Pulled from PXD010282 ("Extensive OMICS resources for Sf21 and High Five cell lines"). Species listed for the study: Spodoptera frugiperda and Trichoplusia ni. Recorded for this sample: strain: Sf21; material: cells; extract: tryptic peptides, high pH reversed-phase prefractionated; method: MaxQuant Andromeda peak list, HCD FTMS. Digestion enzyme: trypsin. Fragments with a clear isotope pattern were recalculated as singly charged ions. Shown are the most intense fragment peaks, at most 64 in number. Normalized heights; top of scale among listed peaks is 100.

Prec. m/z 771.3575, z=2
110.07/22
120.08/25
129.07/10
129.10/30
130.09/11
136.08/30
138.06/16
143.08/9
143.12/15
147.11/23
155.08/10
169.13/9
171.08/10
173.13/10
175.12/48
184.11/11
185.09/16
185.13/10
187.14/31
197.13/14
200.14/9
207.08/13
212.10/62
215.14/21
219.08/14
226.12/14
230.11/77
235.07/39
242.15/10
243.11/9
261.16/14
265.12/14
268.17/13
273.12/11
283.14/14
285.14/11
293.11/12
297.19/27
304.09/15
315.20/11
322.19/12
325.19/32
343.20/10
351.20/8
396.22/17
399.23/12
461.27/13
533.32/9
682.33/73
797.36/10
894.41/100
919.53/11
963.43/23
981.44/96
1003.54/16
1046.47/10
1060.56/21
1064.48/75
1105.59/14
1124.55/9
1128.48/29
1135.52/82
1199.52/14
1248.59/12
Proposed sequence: GATLAM(ox)SPDSC(cam)LFR
Est. probability: 99%
Mods: oxidation on M6 and carbamidomethylation on C11 | Elemental formula: C64H104N18O22S2 | Theoretical neutral mass: 1540.7014 Da | Matched intensity: 65% | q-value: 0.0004 | Order not shown by the fragments: G1-A2, S10-L12
Ion assignments:
175.12  y1
322.19  y2
682.33  y5
797.36  y6
894.41  y7
981.44  y8
1128.48  y9
1199.52  y10
129.07  b2
230.11  b3
343.20  b4
963.43  y8-H2O
1064.48  y9-CH4SO
1135.52  y10-CH4SO
212.10  b3-H2O
325.19  b4-H2O
396.22  b5-H2O
315.20  a4
185.09  internal SP
185.13  internal LA
187.14  internal TL-CO
197.13  internal TL-H2O
207.08  internal M(ox)S-CO
215.14  internal TL
219.08  internal AM(ox)
235.07  internal M(ox)S
120.08  imm F